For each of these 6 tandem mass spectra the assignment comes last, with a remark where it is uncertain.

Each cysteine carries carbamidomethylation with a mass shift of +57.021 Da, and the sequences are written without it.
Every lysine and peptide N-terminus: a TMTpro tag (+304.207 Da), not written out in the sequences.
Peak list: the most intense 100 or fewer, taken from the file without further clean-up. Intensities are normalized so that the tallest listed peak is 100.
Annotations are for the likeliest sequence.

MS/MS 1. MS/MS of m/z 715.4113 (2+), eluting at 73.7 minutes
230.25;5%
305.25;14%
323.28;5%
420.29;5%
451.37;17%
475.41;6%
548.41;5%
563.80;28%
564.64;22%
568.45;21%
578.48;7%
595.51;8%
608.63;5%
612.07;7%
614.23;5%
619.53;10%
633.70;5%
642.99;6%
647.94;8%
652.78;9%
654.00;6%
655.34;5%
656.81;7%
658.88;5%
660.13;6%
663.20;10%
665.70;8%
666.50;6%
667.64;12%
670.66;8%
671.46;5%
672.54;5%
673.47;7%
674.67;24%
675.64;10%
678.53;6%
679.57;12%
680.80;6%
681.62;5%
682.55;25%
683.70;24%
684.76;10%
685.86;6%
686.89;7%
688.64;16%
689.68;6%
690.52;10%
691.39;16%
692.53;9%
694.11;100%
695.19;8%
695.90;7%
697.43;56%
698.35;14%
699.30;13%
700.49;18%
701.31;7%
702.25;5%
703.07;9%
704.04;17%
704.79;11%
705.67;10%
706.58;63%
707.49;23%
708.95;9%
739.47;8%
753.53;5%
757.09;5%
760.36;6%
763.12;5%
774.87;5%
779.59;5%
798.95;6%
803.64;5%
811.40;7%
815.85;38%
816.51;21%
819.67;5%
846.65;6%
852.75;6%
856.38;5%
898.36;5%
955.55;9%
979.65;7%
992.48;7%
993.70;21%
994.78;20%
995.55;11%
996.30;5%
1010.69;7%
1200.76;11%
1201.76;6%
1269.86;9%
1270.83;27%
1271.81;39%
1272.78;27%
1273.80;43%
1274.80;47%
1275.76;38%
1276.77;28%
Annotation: 451.37 y1+, 475.41 b2+, 619.53 b4+, 667.64 y3+, 706.58 precursor-H2O++, 811.40 y5+, 898.36 y6+, 955.55 y7+, 979.65 b8+
Candidates: {"GLGSSGSEK": "55%", "DSAISSNK": "10%"}
The evidence is split between these peptides.

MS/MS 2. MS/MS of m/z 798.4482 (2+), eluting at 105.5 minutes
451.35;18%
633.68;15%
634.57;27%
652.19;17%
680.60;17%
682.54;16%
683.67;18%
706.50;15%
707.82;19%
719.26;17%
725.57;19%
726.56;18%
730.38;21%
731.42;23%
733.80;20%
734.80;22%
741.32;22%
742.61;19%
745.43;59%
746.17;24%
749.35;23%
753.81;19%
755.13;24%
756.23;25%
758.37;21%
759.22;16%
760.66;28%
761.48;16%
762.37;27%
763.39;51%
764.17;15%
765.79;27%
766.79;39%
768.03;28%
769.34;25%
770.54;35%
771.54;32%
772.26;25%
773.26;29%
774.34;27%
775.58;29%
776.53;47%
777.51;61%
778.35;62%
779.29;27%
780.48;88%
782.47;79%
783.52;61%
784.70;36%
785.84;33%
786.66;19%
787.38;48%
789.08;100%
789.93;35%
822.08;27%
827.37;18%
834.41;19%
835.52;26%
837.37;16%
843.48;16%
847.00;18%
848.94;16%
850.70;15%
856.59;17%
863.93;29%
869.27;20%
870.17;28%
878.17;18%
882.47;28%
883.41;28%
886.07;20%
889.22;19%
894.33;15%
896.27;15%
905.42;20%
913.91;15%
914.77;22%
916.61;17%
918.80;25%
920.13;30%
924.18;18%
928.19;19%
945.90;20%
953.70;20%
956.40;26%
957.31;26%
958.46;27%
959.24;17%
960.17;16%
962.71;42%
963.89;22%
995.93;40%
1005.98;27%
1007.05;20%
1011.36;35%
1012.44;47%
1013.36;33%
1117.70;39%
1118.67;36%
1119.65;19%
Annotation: none made
Candidates: none found

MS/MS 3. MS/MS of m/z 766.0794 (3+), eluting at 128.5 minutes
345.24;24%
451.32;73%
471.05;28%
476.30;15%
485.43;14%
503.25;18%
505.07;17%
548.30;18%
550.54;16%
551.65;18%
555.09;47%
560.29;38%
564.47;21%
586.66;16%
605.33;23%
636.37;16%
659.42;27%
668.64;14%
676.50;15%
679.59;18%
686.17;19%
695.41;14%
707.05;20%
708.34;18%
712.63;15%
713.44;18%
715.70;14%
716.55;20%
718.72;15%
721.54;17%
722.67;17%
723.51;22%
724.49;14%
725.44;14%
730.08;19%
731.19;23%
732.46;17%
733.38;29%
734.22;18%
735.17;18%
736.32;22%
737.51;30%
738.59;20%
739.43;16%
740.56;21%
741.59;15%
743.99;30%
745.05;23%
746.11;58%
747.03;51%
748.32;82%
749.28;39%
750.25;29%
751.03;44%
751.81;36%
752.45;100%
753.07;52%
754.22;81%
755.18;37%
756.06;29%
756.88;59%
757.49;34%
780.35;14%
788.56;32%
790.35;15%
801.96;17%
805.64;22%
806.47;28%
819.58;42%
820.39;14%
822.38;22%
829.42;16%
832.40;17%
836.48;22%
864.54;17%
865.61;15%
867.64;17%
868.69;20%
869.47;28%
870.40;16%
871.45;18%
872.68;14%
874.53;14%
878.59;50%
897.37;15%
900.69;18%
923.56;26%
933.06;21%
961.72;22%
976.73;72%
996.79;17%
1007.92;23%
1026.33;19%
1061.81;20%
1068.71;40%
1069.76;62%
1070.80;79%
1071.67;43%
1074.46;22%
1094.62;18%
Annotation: none made
Candidates: unassigned

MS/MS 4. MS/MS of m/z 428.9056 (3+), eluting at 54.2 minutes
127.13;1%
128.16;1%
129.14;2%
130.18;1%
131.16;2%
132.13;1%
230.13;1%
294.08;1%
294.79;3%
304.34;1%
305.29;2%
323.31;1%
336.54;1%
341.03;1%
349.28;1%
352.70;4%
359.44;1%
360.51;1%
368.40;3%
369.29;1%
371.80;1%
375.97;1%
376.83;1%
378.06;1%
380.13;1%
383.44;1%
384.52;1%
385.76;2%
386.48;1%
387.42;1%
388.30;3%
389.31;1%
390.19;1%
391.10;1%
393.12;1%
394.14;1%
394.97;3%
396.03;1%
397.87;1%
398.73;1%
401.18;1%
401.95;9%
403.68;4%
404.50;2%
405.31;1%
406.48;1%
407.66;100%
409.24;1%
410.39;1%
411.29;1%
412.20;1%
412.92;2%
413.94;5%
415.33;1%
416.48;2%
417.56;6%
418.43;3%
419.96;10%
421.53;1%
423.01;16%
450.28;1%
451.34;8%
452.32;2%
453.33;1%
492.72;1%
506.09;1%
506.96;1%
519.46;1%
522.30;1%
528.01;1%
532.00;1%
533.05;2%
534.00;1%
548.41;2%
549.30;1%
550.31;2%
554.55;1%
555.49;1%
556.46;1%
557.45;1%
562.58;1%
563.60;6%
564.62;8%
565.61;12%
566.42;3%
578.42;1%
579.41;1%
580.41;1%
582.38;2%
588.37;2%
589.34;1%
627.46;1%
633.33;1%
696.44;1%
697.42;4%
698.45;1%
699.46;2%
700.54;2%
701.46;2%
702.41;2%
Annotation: 417.56 y6++, 423.01 precursor-H2O+++, 550.31 y4+
Candidates: {"FPWEFVR": "50%"}

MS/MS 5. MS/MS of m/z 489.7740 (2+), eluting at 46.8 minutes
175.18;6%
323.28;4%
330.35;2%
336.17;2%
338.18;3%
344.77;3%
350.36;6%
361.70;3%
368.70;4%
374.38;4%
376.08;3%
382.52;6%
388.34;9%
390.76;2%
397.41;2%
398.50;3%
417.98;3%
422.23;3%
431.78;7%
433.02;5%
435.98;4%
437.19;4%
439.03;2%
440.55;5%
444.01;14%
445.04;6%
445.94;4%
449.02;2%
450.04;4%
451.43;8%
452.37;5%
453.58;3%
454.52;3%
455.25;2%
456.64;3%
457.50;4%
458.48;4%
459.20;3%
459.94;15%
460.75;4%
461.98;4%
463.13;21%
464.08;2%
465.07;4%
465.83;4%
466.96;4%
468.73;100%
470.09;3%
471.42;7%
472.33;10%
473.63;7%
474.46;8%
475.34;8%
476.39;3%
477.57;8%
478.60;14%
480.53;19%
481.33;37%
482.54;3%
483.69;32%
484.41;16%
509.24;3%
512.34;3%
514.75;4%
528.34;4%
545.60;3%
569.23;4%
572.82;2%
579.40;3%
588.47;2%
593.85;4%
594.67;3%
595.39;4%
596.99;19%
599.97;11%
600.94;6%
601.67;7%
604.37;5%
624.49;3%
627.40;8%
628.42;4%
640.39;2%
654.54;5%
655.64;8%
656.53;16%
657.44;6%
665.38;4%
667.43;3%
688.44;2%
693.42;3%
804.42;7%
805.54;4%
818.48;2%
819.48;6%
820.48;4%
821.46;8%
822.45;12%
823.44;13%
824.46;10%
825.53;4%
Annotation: none made
Candidates: no reliable match

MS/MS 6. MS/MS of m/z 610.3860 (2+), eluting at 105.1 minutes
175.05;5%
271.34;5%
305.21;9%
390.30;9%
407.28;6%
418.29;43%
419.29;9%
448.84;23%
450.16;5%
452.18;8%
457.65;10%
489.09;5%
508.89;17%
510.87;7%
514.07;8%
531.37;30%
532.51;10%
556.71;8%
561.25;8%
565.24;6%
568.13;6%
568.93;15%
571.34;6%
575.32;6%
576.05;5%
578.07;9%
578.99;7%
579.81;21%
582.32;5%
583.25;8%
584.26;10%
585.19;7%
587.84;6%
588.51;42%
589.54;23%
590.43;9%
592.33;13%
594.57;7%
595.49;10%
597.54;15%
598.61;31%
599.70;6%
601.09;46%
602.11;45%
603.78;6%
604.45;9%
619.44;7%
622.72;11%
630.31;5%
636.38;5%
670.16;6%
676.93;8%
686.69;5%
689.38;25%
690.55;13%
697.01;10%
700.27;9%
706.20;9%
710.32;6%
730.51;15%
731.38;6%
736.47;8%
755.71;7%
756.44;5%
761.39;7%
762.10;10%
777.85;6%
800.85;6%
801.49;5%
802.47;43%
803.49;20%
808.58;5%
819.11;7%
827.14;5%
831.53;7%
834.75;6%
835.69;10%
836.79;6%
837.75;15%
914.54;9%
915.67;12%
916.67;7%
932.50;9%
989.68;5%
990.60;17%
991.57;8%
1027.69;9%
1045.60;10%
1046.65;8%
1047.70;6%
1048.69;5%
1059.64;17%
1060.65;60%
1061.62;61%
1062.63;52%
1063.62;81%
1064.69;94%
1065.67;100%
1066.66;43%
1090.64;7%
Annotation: 175.05 y1+, 390.30 a1+, 418.29 b1+, 419.29 b1+ M+1, 531.37 b2+, 532.51 b2+ M+1, 601.09 precursor-H2O++, 689.38 y6+, 690.55 y6+ M+1, 730.51 b4+, 731.38 b4+ M+1, 802.47 y7+, 803.49 y7+ M+1, 831.53 b5+, 914.54 b6-H2O+, 932.50 b6+, 1027.69 b7-H2O+, 1045.60 b7+, 1046.65 b7+ M+1
Candidates: {"LLAQTTLR": "90%"}
Modified residues: only the fixed ones; Error: -3.8 ppm; Share of listed intensity explained: 21%; Order taken from the database: A3-Q4

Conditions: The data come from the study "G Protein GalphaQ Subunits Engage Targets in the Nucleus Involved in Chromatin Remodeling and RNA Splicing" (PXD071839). The analysed material came from Homo sapiens. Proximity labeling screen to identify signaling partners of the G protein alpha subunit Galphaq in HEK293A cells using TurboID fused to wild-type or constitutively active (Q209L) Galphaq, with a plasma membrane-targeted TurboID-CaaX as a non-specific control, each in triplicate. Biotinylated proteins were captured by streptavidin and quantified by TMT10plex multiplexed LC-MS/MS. Enzymatic digestion was performed using trypsin. The instrument was Orbitrap Fusion, and the fragmentation method was CID. The fragment scans are low resolution (about ±0.5 m/z).